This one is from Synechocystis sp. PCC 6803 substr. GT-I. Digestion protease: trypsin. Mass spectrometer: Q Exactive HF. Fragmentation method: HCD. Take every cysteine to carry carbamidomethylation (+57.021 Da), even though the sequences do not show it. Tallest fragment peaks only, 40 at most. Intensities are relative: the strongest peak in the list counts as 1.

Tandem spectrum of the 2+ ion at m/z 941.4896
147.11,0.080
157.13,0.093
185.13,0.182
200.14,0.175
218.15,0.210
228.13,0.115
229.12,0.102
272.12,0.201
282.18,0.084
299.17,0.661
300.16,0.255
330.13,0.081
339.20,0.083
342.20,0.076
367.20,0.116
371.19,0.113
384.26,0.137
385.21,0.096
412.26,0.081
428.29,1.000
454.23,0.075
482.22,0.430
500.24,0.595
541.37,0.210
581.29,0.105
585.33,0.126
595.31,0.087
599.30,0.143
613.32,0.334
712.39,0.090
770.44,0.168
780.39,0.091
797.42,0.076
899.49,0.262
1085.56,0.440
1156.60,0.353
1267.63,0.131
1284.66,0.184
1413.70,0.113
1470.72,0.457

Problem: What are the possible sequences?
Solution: {"LANLGEQAWENDLPLAK": 0.99}

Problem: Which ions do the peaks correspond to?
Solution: 147.11 [y1] | 218.15 [y2] | 428.29 [y4] | 541.37 [y5] | 770.44 [y7] | 899.49 [y8] | 1085.56 [y9] | 1156.60 [y10] | 1284.66 [y11] | 1413.70 [y12] | 1470.72 [y13] | 185.13 [b2] | 299.17 [b3] | 412.26 [b4] | 797.42 [b8] | 200.14 [y2-18] | 1267.63 [y11-17] | 581.29 [b6-17] | 780.39 [b8-17] | 157.13 [a2] | 384.26 [a4] | 228.13 [internal-NL] | 229.12 [internal-DL] | 282.18 [internal-PLA] | 300.16 [internal-LGE]

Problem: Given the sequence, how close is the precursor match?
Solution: Theory gives m/z 941.4889; the error is then +0.8 ppm.

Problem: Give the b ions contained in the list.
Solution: b2, b3, b4 and b8.

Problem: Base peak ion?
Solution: m/z 428.29, ion y4, the last 4 residues (PLAK), charge 1+.

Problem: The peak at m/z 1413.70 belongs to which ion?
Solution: At m/z 1413.70 the ion is y12, which denotes the last 12 residues (EQAWENDLPLAK), charge 1+.